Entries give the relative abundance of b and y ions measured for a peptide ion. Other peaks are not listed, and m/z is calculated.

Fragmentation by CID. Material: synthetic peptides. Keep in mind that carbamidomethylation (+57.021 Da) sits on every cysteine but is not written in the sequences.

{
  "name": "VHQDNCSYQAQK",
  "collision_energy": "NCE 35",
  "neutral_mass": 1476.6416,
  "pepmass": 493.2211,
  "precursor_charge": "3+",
  "mzs": [147.113,237.135,275.171,297.635,319.169,346.208,362.685,377.650,421.167,442.700,474.267,480.220,502.698,566.727,594.263,602.246,621.264,637.330,666.275,724.362,754.294,841.326,884.393],
  "intensities": [1212,606,1212,1515,1818,3333,2122,6362,6060,3333,5454,909,1515,2122,2727,3030,1212,10000,6362,7881,1212,909,303],
  "annotation": ["y1","b2","y2","b5^2+","y5^2+","y3","y6^2+","b6^2+","b7^2+","y7^2+","y4","b4","b8^2+","b9^2+","b5","b10^2+","y10^2+","y5","b11^2+","y6","b6","b7","y7"]
}

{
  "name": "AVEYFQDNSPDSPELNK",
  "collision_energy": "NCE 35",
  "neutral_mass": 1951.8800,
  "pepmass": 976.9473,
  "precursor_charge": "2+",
  "mzs": [300.155,374.240,463.219,493.743,503.282,600.335,608.278,610.287,672.307,687.367,738.346,745.842,802.394,827.373,853.373,891.894,899.447,941.429,967.416,986.479,1054.448,1100.522,1151.500,1215.549,1266.527,1343.607,1353.559,1490.676,1579.655,1653.739,1692.739,1806.782],
  "intensities": [300,1200,800,200,400,6099,100,2100,700,4600,3799,500,700,3899,1100,3000,10000,700,4700,3201,4700,2200,200,8999,2100,3000,2700,1700,1000,400,800,500],
  "annotation": ["b3","y3","b4","y9^2+","y4","y5","y11^2+","b5","y12^2+","y6","b6","y13^2+","y7","y14^2+","b7","y15^2+","y8","y16^2+","b8","y9","b9","y10","b10","y11","b11","y12","b12","y13","b14","y14","b15","b16"]
}

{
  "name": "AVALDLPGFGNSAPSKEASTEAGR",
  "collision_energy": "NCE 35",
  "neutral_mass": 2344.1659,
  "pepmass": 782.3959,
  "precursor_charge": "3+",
  "mzs": [242.150,355.234,470.261,566.783,583.345,620.300,691.337,731.350,804.884,833.395,881.921,884.488,938.463,995.977,1052.519,1088.037,1213.621],
  "intensities": [200,300,600,600,1400,100,100,400,200,400,10000,200,1899,4299,1400,2300,100],
  "annotation": ["b3","b4","b5","y11^2+","b6","y6","y7","y15^2+","y16^2+","y17^2+","y18^2+","b9","y19^2+","y20^2+","y21^2+","y22^2+","b13"]
}

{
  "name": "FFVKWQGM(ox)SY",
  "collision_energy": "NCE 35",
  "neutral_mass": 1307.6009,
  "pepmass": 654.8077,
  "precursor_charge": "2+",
  "mzs": [269.113,295.144,394.213,416.149,473.170,507.739,520.755,522.307,564.271,581.273,601.229,708.387,787.308,836.445,893.467,915.403,1014.471,1040.502,1127.534,1161.540],
  "intensities": [3701,7202,3501,900,3301,800,1400,1300,4299,800,2100,2300,4199,10000,1200,7500,8701,5098,700,300],
  "annotation": ["y2","b2","b3","y3","y4","y8^2+","b8^2+","b4","b9^2+","y9^2+","y5","b5","y6","b6","b7","y7","y8","b8","b9","y9"]
}

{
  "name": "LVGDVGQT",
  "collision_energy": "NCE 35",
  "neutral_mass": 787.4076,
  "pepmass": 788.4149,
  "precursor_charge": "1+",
  "mzs": [248.124,270.181,305.146,385.208,404.214,484.277,519.241,541.298,576.262,669.357,675.331],
  "intensities": [200,400,300,2500,1000,5698,400,2600,3799,10000,400],
  "annotation": ["y2","b3","y3","b4","y4","b5","y5","b6","y6","b7","y7"]
}

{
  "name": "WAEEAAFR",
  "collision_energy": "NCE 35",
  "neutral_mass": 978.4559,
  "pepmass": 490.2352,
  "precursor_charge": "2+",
  "mzs": [175.119,258.124,322.187,361.677,387.166,393.224,397.196,464.262,516.209,587.246,593.304,658.283,722.347,793.384,805.352],
  "intensities": [500,2600,2100,100,1400,3201,100,3000,800,500,3899,400,10000,2000,200],
  "annotation": ["y1","b2","y2","y6^2+","b3","y3","y7^2+","y4","b4","b5","y5","b6","y6","y7","b7"]
}

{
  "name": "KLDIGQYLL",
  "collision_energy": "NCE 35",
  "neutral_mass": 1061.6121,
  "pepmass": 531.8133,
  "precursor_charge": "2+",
  "mzs": [242.186,245.186,357.213,408.249,409.724,466.266,470.297,593.329,655.377,706.413,818.441,821.440,931.525],
  "intensities": [300,1300,600,1400,2400,10000,2000,1200,2700,700,6499,400,7900],
  "annotation": ["b2","y2","b3","y3","b7^2+","b8^2+","b4","y5","b6","y6","b7","y7","b8"]
}

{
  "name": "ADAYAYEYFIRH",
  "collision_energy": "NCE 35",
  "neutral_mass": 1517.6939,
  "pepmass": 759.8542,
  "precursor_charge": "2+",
  "mzs": [258.108,312.178,421.172,425.262,492.209,514.253,549.772,572.330,631.304,655.272,666.822,682.320,724.336,735.394,784.315,864.436,947.378,1027.500,1094.447,1098.537,1207.531,1261.600,1332.637,1363.632],
  "intensities": [800,2300,1300,1600,1600,300,1000,3999,2300,1200,9902,1100,600,5898,1200,6201,1000,10000,1500,5601,900,500,200,6802],
  "annotation": ["b3","y2","b4","y3","b5","y7^2+","y8^2+","y4","y9^2+","b6","y10^2+","b11^2+","y11^2+","y5","b7","y6","b8","y7","b9","y8","b10","y9","y10","b11"]
}

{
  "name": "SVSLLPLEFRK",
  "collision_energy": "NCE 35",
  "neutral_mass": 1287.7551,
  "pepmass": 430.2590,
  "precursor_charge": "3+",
  "mzs": [187.108,395.235,451.777,508.319,551.835],
  "intensities": [900,200,300,300,10000],
  "annotation": ["b2","y6^2+","y7^2+","y8^2+","y9^2+"]
}

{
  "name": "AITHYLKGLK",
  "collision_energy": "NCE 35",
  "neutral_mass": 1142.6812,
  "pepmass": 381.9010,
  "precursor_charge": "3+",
  "mzs": [185.128,317.218,361.234,429.763,480.287,499.295,536.829,721.461],
  "intensities": [500,100,200,500,10000,200,700,300],
  "annotation": ["b2","y3","y6^2+","y7^2+","y8^2+","b9^2+","y9^2+","y6"]
}

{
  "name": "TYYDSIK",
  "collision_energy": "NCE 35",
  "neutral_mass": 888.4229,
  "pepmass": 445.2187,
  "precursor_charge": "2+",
  "mzs": [265.118,347.229,394.695,428.182,462.256,625.319,788.383],
  "intensities": [2700,200,200,100,300,10000,300],
  "annotation": ["b2","y3","y6^2+","b3","y4","y5","y6"]
}